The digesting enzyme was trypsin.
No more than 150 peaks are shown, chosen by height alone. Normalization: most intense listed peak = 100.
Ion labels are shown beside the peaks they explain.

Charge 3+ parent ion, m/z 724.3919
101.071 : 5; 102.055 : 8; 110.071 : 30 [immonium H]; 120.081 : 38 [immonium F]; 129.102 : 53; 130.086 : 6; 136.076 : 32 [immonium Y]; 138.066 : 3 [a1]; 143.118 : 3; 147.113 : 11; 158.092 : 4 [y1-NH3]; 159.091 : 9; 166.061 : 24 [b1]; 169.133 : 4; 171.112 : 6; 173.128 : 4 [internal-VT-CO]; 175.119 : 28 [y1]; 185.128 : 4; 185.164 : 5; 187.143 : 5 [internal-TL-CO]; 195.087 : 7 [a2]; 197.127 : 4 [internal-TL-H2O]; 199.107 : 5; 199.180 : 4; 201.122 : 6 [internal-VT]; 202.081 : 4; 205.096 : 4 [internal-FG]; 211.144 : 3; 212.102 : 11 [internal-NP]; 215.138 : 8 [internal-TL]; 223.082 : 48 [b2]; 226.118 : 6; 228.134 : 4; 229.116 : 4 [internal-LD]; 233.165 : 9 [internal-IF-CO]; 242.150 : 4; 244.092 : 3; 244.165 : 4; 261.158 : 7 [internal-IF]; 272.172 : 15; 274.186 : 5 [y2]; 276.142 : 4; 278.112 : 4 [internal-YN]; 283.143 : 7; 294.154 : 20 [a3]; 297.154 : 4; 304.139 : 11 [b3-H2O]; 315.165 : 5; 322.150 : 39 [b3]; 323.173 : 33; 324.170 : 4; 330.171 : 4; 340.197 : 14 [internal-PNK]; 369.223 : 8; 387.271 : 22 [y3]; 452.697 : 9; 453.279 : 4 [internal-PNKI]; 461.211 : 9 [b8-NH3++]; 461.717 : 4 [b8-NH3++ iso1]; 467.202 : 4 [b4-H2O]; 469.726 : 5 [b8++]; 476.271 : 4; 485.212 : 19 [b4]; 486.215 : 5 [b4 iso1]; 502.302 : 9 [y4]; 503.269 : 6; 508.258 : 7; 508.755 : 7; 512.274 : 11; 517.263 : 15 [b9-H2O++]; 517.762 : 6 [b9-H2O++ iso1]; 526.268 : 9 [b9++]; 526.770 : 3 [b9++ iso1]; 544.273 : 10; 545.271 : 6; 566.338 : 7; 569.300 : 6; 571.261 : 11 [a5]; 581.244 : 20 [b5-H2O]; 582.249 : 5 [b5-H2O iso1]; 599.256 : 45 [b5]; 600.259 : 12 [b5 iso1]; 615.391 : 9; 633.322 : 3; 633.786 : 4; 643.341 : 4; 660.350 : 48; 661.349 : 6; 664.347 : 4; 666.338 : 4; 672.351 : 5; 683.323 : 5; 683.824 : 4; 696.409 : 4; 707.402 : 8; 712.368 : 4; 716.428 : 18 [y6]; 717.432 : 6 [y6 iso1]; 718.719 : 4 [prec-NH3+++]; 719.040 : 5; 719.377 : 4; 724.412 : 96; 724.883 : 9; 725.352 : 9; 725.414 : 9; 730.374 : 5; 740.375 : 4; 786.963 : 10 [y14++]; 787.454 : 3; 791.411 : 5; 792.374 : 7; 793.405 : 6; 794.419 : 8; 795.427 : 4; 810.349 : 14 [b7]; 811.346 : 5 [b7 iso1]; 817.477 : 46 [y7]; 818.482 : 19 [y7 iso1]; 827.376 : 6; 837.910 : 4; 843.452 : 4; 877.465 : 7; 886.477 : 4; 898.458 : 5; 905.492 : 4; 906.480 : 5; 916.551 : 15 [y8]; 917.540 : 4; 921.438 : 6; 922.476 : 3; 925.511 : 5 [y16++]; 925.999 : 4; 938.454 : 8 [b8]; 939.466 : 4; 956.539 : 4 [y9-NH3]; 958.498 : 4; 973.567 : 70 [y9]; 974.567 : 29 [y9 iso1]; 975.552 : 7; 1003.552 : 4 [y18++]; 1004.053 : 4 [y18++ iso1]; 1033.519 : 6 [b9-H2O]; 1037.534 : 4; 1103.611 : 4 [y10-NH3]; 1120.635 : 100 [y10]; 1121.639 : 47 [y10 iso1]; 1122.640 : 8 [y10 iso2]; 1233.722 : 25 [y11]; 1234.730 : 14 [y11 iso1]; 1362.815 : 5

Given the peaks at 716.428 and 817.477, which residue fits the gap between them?
The residue matching the gap of 101.049 is threonine (T), residue mass 101.048.

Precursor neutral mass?
2170.154 Da, where the mass equals 3 times (m/z − 1.00728).

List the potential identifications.
[Formyl]-HGVYNPNKIFGVTTLDIVR
Estimated confidence: highly likely

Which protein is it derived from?
Malate dehydrogenase, mitochondrial (Mdh2, P08249), residues 158 to 176.

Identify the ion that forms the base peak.
For m/z 1120.635, the assignment is y10: the last 10 residues (FGVTTLDIVR), charge 1+.

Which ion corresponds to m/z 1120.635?
It is y10 at m/z 1120.635: the last 10 residues (FGVTTLDIVR), charge 1+.

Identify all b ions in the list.
b1, b2, b3, b4, b5, b7, b8 and b9.